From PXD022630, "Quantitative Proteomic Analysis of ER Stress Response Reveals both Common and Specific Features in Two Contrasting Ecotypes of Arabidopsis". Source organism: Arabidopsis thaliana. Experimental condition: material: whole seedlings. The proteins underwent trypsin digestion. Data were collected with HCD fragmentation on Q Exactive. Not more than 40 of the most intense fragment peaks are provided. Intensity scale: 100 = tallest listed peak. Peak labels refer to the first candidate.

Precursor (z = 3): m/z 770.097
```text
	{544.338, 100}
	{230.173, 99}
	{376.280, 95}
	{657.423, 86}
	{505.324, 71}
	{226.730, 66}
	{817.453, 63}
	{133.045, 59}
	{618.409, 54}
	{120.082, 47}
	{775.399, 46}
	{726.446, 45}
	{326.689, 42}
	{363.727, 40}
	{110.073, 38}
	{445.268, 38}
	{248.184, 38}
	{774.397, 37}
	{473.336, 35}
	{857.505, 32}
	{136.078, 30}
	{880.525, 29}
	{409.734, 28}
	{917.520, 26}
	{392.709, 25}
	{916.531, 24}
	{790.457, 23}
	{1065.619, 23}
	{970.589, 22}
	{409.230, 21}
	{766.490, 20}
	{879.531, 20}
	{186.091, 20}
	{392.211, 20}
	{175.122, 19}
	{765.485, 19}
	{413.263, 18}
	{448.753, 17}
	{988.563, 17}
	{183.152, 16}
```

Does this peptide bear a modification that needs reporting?
Yes. Reportable: a TMT 6/10/11-plex tag on the N-terminus, carbamidomethylation on C6 and a TMT 6/10/11-plex tag on K18.

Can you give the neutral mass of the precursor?
2307.269 Da, found by subtracting 1.00728 from the m/z and multiplying the difference by 3.

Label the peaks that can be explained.
376.280 y1
505.324 y2
618.409 y3
765.485 y4
879.531 y5
445.268 b3
544.338 b4
657.423 b5
817.453 b6
916.531 b7
186.091 internal GAG
120.082 imm(F)
133.045 imm(C(cam))
230.173 whole tag
917.520 b7 isotope

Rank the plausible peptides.
(+229.16)-GSAVIC(+57.02)VAEGAGQNFLEK(+229.16)
Confidence: 99%

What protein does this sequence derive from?
ATP-dependent 6-phosphofructokinase 5, chloroplastic (PFK5, Q8VYN6), residues 400 to 417; number of other genes with the same peptide: 1.

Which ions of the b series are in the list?
b3, b4, b5, b6 and b7.

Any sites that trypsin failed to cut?
Zero.

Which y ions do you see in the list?
y1, y2, y3, y4 and y5.